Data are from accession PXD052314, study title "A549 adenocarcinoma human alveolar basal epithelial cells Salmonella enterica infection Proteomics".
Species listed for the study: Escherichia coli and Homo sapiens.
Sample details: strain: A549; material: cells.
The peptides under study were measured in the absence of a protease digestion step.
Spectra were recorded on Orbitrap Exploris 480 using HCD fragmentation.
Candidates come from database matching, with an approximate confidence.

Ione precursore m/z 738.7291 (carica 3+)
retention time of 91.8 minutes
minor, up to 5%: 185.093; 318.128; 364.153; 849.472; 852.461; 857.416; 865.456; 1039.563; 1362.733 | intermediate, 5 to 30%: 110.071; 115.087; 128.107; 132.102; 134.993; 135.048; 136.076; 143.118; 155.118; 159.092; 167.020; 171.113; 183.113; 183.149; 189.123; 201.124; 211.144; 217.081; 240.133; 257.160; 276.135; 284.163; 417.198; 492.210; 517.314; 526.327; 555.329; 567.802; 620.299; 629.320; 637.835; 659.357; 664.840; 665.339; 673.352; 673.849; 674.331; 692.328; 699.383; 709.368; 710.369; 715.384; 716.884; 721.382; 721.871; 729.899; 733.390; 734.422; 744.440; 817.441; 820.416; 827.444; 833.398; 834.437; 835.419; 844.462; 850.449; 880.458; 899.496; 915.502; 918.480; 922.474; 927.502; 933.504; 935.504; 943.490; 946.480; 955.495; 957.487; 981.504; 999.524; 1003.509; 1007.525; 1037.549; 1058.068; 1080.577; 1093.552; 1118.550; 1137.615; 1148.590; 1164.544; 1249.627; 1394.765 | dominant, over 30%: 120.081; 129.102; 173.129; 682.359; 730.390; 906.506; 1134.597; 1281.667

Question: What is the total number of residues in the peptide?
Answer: Number of residues: 19.

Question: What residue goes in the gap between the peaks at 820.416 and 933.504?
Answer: It works out to 113.088, which fits leucine or isoleucine (L/I) (residue mass 113.084).

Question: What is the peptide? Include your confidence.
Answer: VTTDFQKIFPMGDRLYIGL
P(correct): 0.99

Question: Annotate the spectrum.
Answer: imm. F (120.081), y1 (132.102), imm. Y (136.076), y2-H2O (171.113), a2 (173.129), b2-H2O (183.113), y2 (189.123), b2 (201.124), internal TD (217.081), internal QK (257.160), internal FQ (276.135), b3-H2O (284.163), internal TTD (318.128), internal TDF (364.153), b4 (417.198), internal TDFQ (492.210), internal FQKI (517.314), y10^2 (567.802), b12-H2O^2 (674.331), b6 (692.328), y14-NH3^2 (817.441), b7 (820.416), y7 (849.472), y15^2 (899.496), y8 (906.506), b8-H2O (915.502), b8 (933.504), y17^2 (1007.525), y9 (1037.549), y18^2 (1058.068), b9 (1080.577), y10 (1134.597), y11 (1281.667), y12 (1394.765)

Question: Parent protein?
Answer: Proteasome subunit beta type-3 (PSMB3, P49720, Homo sapiens), residues 35 to 53.